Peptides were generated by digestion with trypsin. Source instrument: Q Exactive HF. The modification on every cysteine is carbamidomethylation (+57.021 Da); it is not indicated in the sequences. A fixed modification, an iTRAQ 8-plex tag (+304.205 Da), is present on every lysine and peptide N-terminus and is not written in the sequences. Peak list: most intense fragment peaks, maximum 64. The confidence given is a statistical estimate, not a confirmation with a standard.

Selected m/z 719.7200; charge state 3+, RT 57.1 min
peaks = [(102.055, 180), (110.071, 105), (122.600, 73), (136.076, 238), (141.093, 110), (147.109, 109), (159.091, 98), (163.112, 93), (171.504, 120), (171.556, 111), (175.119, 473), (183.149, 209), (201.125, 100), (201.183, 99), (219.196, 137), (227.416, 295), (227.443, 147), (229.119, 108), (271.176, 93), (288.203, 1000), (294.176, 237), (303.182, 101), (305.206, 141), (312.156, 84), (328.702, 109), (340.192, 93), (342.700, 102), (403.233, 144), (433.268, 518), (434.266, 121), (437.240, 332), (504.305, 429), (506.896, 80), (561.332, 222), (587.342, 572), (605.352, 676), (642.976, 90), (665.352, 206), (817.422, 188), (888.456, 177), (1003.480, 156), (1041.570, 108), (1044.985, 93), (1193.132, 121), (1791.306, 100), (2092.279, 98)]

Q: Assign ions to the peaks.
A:
175.119  y1 +R
288.203  y2 +I
403.233  y3 +D
817.422  y6 +VWE
888.456  y7 +A
1003.480  y8 +D
433.268  b1 +Q
504.305  b2 +A
605.352  b3 +T
1041.570  b7
271.176  y2-NH3
587.342  b3-H2O
201.125  internal-LD-CO
229.119  internal-LD
437.240  internal-PPIE
665.352  internal-PPIELD
102.055  immonium E
159.091  immonium W

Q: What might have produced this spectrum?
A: QATPPIELDAVWEDIR
Match probability: 0.99

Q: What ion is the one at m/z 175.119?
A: At m/z 175.119 the ion is y1, which denotes the last residue (R), charge 1+.

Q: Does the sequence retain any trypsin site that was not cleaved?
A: No missed cleavages.

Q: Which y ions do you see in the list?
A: y1, y2, y3, y6, y7 and y8.